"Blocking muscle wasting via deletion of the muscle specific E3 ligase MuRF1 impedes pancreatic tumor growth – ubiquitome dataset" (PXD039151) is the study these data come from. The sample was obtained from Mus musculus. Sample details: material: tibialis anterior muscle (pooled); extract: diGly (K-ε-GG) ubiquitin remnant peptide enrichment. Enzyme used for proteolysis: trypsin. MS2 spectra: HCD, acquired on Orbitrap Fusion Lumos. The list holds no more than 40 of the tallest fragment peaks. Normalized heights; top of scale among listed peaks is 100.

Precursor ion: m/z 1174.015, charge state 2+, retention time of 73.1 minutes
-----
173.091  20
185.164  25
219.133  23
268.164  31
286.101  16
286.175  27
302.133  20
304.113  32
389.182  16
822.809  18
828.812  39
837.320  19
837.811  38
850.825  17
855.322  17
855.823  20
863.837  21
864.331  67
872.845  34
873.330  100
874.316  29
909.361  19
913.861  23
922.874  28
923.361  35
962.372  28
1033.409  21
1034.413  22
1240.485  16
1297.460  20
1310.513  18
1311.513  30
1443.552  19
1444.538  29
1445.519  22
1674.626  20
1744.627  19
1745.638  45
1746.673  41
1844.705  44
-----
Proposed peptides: {"TSDMGGYATC[+57.0215]HDFTEAVITALS": "tentative"}
Neutral mass: 2346.015 Da
Assigned peaks:
| m/z | ion |
|---|---|
| 219.133 | y2 |
| 286.101 | b3-H2O |
| 304.113 | b3 |
| 837.320 | b15++ |
| 863.837 | b16-H2O++ |
| 872.845 | b16++ |
| 1443.552 | b13 |
| 1744.627 | b16 |